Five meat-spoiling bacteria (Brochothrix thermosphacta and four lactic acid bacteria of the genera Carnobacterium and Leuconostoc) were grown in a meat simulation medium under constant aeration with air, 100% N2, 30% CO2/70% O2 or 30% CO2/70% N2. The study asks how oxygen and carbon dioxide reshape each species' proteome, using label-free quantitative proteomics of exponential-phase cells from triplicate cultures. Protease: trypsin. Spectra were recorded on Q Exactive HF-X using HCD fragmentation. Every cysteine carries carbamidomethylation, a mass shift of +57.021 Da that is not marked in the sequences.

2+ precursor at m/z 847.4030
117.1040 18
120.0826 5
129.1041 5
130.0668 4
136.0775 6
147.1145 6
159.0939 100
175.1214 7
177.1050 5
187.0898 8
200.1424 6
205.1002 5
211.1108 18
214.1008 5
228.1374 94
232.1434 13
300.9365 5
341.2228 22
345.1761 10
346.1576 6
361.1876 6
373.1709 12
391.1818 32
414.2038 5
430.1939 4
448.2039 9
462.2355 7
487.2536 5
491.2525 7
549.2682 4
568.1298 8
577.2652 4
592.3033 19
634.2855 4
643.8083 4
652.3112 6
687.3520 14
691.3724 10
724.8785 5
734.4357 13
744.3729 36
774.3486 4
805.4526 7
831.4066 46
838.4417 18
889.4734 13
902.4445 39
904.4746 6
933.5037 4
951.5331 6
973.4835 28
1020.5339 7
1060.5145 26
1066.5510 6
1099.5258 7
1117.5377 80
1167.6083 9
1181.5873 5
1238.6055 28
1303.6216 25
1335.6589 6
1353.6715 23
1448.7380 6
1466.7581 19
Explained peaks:
y1: 175.1214
y2: 232.1434
y3: 361.1876
y4: 462.2355
y6: 687.3520
y7: 744.3729
y8: 831.4066
y9: 902.4445
y10: 973.4835
y11: 1060.5145
y12: 1117.5377
y13: 1303.6216
y13(2+): 652.3112
b2: 205.1002
b3: 391.1818
b4: 577.2652
b5: 634.2855
y12-18: 1099.5258
b2-18: 187.0898
b3-18: 373.1709
b7-18: 774.3486
a2: 177.1050
a4: 549.2682
int(WWG): 430.1939
immonium F: 120.0826
immonium W: 159.0939
Leading candidate: GFWWGSAASGPQTEGR (prob. 99%)
Molecular formula: C76H104N22O23 | Mass error: +15.9 ppm | Share of listed intensity explained: 54% | Residues the ladder does not order: G1-F2, P11-Q12